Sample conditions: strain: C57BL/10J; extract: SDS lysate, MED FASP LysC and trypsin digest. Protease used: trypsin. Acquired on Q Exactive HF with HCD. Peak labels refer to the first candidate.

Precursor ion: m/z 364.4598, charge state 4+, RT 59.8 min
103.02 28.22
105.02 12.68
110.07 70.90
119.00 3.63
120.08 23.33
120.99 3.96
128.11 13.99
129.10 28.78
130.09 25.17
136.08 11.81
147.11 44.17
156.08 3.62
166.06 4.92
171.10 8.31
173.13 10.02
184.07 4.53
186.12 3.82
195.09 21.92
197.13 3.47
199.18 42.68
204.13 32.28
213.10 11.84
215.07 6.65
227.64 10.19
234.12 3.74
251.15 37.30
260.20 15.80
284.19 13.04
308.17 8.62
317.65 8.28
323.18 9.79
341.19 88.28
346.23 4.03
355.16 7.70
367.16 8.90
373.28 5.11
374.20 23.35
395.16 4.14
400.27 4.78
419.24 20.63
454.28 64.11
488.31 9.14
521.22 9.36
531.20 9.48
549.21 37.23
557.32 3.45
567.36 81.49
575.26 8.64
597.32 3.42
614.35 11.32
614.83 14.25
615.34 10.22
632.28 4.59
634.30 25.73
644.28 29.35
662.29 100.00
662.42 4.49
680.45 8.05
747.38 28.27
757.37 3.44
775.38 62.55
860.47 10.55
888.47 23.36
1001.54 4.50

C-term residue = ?
K = lysine.

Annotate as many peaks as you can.
147.11 -> y1 +K; 204.13 -> y2 +G; 341.19 -> y3 +H; 171.10 -> y3(2+); 454.28 -> y4 +L; 227.64 -> y4(2+); 567.36 -> y5 +L; 284.19 -> y5(2+); 680.45 -> y6 +I; 557.32 -> y10(2+); 614.83 -> y11(2+) +D; 775.38 -> b7; 888.47 -> b8 +I; 1001.54 -> b9 +L; 129.10 -> y1-H2O; 130.09 -> y1-NH3; 186.12 -> y2-H2O; 323.18 -> y3-H2O; 419.24 -> y8-NH3(2+); 757.37 -> b7-H2O; 199.18 -> a2; 747.38 -> a7; 860.47 -> a8; 195.09 -> int HG; 251.15 -> int LH; 308.17 -> int LHG; 110.07 -> H immonium

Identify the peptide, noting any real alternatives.
ILDRCSSILLHGK
Probability correct: 99%

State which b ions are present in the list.
b7, b8 and b9.

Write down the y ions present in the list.
y1, y2, y3, y4, y5, y6, y10 and y11.

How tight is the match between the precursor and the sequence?
Theoretical m/z 364.4592; mass error +1.8 ppm.

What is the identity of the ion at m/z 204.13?
At m/z 204.13 the ion is y2, which denotes the last 2 residues (GK), charge 1+.